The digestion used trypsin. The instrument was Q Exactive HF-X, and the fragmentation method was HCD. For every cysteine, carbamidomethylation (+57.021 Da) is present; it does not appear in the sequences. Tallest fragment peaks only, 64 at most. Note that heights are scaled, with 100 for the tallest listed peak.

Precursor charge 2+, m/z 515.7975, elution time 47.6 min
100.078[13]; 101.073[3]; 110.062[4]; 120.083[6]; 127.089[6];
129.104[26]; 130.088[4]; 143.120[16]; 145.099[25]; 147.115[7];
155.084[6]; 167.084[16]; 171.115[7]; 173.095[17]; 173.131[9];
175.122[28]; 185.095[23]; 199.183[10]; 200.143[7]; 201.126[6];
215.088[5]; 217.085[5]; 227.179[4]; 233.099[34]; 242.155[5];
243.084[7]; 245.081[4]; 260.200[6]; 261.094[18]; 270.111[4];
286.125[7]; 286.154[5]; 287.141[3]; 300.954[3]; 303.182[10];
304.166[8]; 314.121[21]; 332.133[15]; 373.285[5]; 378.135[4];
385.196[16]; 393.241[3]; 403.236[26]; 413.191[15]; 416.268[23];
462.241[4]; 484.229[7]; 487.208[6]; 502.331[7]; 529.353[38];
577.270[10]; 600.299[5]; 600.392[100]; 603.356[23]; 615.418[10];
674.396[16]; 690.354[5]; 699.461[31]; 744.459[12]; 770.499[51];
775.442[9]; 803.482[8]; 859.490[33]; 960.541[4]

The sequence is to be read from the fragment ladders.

The 2+ precursor at m/z 515.7975 corresponds to a neutral mass of 1029.580 Da.

The y ladder begins at 19.018 (water plus a proton) and is read from the C-terminus:
y1 175.122: +156.104 = R
y2 303.182: +128.060 = Q
y3 416.268: +113.086 = L/I
y4 529.353: +113.085 = L/I
y5 600.392: +71.039 = A
y6 699.461: +99.069 = V
y7 770.499: +71.038 = A
Step from the final y ion to the whole peptide (MH+): 260.09 = a mass that would fit E + M

The b ladder begins at 1.007 (a proton) and is read from the N-terminus:
b2 261.094: +260.087 = a mass that would fit E + M
b3 332.133: +71.039 = A

The steps fix [gap 260.087]AVALLQR, where a mass stands for residues that they leave open. Mass does not tell L from I, so L stands for either.

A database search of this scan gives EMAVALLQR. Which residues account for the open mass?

Gap 260.087 -> EM (260.083)
The peptide's calculated mass is 1029.564 Da.

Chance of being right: 99%
Annotation: [(175.122, "y1"), (303.182, "y2"), (416.268, "y3"), (529.353, "y4"), (600.392, "y5"), (699.461, "y6"), (770.499, "y7"), (261.094, "b2"), (332.133, "b3"), (286.154, "y2-NH3"), (243.084, "b2-H2O"), (314.121, "b3-H2O"), (413.191, "b4-H2O"), (484.229, "b5-H2O"), (233.099, "a2"), (143.120, "internal AV-CO"), (171.115, "internal AV"), (199.183, "internal LL-CO"), (227.179, "internal LL"), (242.155, "internal LQ"), (101.073, "imm. Q")]